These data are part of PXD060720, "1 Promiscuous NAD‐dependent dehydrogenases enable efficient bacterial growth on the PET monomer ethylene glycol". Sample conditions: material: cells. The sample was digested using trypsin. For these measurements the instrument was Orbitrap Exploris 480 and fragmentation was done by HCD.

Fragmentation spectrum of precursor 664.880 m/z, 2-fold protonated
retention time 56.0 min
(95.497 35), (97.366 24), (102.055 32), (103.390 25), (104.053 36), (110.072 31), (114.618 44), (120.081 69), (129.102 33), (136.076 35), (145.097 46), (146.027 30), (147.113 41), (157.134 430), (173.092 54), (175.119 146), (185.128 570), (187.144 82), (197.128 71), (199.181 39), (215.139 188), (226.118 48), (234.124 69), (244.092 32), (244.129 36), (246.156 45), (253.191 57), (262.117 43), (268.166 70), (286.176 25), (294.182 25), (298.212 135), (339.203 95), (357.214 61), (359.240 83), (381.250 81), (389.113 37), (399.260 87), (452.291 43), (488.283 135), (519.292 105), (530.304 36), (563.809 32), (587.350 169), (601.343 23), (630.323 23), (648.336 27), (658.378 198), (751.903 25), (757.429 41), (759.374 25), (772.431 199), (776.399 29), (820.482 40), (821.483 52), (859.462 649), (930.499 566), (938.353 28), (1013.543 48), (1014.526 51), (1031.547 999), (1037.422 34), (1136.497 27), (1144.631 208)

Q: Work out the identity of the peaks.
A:
  1031.547 y10
  859.462 y8
  185.128 b2
  930.499 y9
  157.134 a2
  1144.631 y11
  772.431 y7
  215.139 int. IT
  587.350 y5
  175.119 y1
  488.283 y4
  298.212 b3
  399.260 b4
  359.240 y3
  187.144 int. IT-CO
  381.250 b4-H2O
  197.128 int. IT-H2O
  268.166 int. ITA-H2O
  173.092 int. TA
  1014.526 y10-NH3
  1013.543 y10-H2O
  145.097 int. TA-CO
  246.156 y2
  452.291 b5-H2O
  563.809 y11-H2O(2+)
  102.055 imm. E
  286.176 int. ITA

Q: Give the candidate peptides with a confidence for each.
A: ALITASNAVELAR
Confidence: confident, 99%
Close rivals: nothing close

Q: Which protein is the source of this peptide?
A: ParB-like partition protein (Pden_0007, A1AXY0), residues 194 to 206.

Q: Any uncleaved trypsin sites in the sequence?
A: No.

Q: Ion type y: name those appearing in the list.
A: y1, y2, y3, y4, y5, y7, y8, y9, y10 and y11.

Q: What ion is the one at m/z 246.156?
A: The peak at m/z 246.156 is assigned to y2, which represents the last 2 residues (AR), charge 1+.